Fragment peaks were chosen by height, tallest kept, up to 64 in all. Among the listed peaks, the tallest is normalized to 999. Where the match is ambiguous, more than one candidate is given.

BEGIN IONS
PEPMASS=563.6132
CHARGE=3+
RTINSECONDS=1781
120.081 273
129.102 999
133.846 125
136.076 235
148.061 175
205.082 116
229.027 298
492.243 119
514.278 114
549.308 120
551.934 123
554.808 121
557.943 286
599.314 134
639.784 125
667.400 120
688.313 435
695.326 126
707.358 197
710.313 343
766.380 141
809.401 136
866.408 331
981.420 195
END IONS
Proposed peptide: KGKPPEADGVDRSFGE 90%
Modified residues: none | Monoisotopic mass: 1687.8166 Da | Intensity explained: 42% | Cleavages seen: 7 of 15 | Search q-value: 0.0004 | Protein: Tight junction protein 1 (TJP1, Q07157) | Protein's organism: Homo sapiens | Neutral mass: 1687.818 Da | Order taken from the database: K1-K3, P5-A7, G9-V10, D11-F14
Assignments:
148.061	y1+
205.082	y2+
710.313	y6+
866.408	y8+
981.420	y9+
639.784	y12++
688.313	y13++
557.943	precursor-NH3+++
120.081	imm. F

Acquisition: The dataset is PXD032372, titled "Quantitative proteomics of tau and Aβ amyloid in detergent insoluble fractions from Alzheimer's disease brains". Sampled organism(s): Homo sapiens. Conditions of this sample: material: frontal cortex; clinical group: Alzheimer's disease. The sample was digested using Lys-N. The fragmentation method was HCD, and the measurements were made on Orbitrap Eclipse.